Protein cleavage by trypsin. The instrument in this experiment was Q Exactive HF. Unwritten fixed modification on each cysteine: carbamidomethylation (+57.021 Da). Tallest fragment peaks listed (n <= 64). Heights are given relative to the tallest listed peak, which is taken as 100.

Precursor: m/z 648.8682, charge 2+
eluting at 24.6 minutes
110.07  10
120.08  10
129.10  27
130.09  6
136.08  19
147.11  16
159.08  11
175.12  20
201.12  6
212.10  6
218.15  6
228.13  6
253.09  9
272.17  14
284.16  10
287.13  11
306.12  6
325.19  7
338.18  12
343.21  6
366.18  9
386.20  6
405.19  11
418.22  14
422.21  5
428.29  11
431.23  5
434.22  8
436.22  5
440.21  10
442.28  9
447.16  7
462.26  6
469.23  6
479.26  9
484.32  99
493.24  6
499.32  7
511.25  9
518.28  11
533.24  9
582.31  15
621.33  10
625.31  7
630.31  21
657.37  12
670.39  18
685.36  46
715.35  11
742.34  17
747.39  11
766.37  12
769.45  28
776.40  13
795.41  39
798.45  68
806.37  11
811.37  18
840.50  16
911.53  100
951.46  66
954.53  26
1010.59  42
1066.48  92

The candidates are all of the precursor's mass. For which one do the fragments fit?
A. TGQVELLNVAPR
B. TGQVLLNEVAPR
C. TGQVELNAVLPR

B. Matched b and y ions stand at 9 for A, 11 for B and 7 for C.

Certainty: firm
Fragment matches:
mz,ion
175.12,y1
272.17,y2
343.21,y3
442.28,y4
685.36,y6
798.45,y7
911.53,y8
1010.59,y9
287.13,b3
386.20,b4
954.53,b9